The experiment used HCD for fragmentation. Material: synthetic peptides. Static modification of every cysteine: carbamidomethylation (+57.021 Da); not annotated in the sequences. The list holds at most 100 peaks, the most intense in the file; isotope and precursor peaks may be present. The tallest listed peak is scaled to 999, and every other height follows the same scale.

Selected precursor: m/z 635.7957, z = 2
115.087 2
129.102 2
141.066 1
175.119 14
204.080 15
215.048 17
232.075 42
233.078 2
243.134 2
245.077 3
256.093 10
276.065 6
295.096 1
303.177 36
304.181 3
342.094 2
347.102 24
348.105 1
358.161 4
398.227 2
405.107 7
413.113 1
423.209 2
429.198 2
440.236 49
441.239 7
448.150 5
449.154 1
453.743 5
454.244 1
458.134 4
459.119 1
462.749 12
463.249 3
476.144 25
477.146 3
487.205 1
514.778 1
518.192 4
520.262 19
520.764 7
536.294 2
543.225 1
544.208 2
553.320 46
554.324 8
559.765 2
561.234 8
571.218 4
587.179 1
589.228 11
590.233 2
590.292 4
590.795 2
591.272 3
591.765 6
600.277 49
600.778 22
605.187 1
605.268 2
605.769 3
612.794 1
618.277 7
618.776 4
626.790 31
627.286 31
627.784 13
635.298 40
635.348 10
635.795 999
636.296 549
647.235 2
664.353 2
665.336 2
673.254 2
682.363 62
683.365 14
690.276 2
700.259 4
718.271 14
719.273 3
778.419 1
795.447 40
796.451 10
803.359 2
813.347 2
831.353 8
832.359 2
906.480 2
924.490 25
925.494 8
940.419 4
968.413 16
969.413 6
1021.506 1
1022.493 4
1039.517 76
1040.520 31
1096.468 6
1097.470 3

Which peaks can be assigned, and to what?
y1 at 175.12 | y2 at 303.18 | y3 at 440.24 | y4 at 553.32 | y5 at 682.36 | y6 at 795.45 | y6++ at 398.23 | y7 at 924.49 | y7++ at 462.75 | y8 at 1039.52 | y8++ at 520.26 | y9++ at 600.28 | b2 at 232.08 | b3 at 347.10 | b4 at 476.14 | b5 at 589.23 | b6 at 718.27 | b7 at 831.35 | b8 at 968.41 | b9 at 1096.47 | y3-NH3 at 423.21 | y4-NH3 at 536.29 | y5-H2O at 664.35 | y5-NH3 at 665.34 | y6-NH3 at 778.42 | y7-H2O at 906.48 | y7-H2O++ at 453.74 | y8-H2O at 1021.51 | y8-NH3 at 1022.49 | y9-H2O++ at 591.27 | y9-NH3++ at 591.77 | b4-H2O at 458.13 | b5-H2O at 571.22 | b6-H2O at 700.26 | b7-H2O at 813.35 | a2 at 204.08 | a4 at 448.15 | a5 at 561.23 | a6 at 690.28 | a7 at 803.36 | a8 at 940.42 | precursor-H2O++ at 626.79 | precursor++ at 635.80 | int EL at 243.13 | int DE at 245.08 | int CD at 276.07 | int DEL at 358.16 | int CDE at 405.11 | int DELE at 487.21 | int CDEL at 518.19 | b2 M+1 at 233.08 | y2 M+1 at 304.18 | b3 M+1 at 348.11 | y3 M+1 at 441.24 | a4 M+1 at 449.15 | y7-H2O++ M+1 at 454.24 | y7++ M+1 at 463.25 | b4 M+1 at 477.15 | y8++ M+1 at 520.76 | y4 M+1 at 554.32 | b5 M+1 at 590.23 | y9++ M+1 at 600.78 | precursor-H2O++ M+1 at 627.29 | precursor-H2O++ M+2 at 627.78 | precursor++ M+1 at 636.30 | y5 M+1 at 683.37 | b6 M+1 at 719.27 | y6 M+1 at 796.45 | b7 M+1 at 832.36 | y7 M+1 at 925.49 | b8 M+1 at 969.41 | y8 M+1 at 1040.52 | b9 M+1 at 1097.47

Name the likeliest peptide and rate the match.
ACDELELHQR
Confidence: 99%
Other candidates: nothing close

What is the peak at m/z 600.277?
That's y9++ at m/z 600.277, in other words the last 9 residues (CDELELHQR), charge 2+.

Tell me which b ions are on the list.
b2, b3, b4, b5, b6, b7, b8 and b9.

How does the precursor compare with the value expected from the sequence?
Error -0.3 ppm vs. calculated m/z 635.7959.